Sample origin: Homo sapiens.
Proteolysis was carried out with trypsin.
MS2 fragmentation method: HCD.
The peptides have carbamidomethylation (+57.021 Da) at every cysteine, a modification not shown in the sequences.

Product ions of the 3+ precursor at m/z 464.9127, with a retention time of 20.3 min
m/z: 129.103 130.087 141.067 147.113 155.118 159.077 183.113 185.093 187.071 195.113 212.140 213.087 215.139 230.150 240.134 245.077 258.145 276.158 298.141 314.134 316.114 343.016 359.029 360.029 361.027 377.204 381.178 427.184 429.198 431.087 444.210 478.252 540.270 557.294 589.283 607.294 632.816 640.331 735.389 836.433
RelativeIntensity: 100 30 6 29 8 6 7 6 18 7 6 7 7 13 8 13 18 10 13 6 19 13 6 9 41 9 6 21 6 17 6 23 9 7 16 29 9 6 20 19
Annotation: 147.113 is y1+; 276.158 is y2+; 377.204 is y3+; 478.252 is y4+; 607.294 is y5+; 735.389 is y6+; 836.433 is y7+; 632.816 is y11++; 444.210 is b4+; 557.294 is b5+; 129.103 is y1-H2O+; 130.087 is y1-NH3+; 258.145 is y2-H2O+; 589.283 is y5-H2O+; 183.113 is b2-NH3+; 298.141 is b3-NH3+; 427.184 is b4-NH3+; 540.270 is b5-NH3+; 640.331 is b6-H2O+; 159.077 is AD-CO internal; 187.071 is AD internal; 212.140 is TK-H2O internal; 215.139 is IT internal; 230.150 is TK internal; 245.077 is DE internal; 316.114 is ADE internal; 429.198 is ADEI internal
Suggested sequence: KADEITKETTEK (confident)
Formula: C58H101N15O24
Calculated monoisotopic mass: 1391.7144 Da
Mass error: +1.3 ppm
Matched intensity: 77%
Taxon: Homo sapiens
Stretches of unproven order: A2-E4